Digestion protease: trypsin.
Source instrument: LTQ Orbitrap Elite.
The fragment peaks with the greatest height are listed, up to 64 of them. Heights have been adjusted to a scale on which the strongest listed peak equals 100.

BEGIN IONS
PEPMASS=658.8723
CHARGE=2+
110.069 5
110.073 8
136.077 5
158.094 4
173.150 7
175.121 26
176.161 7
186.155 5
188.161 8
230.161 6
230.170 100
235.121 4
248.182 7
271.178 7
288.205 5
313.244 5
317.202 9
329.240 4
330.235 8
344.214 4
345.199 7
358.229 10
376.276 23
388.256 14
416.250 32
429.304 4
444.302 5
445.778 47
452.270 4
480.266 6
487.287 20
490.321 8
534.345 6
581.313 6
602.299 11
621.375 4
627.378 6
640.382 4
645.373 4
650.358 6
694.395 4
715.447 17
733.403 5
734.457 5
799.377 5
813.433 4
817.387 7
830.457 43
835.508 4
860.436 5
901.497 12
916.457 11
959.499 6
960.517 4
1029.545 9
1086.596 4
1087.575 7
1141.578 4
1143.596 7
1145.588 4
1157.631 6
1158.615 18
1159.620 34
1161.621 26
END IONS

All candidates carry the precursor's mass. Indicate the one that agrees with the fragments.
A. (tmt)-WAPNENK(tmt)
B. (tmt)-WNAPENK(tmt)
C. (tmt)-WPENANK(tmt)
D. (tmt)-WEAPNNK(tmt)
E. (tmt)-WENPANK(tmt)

(tmt)-WAPNENK(tmt), choice A. Matches among the b and y ions: 7 for A, 4 for B, 4 for C, 4 for D and 4 for E.

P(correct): 0.98
Ion assignments:
ion	m/z
whole tag	230.170
y(5)+	830.457
b(1)+	416.250
y(1)+	376.276
b(2)+	487.287
a(1)+	388.256
y(6)+	901.497
y(2)+	490.321
p-NH3++	650.358
y(4)+	733.403
y(5)-NH3+	813.433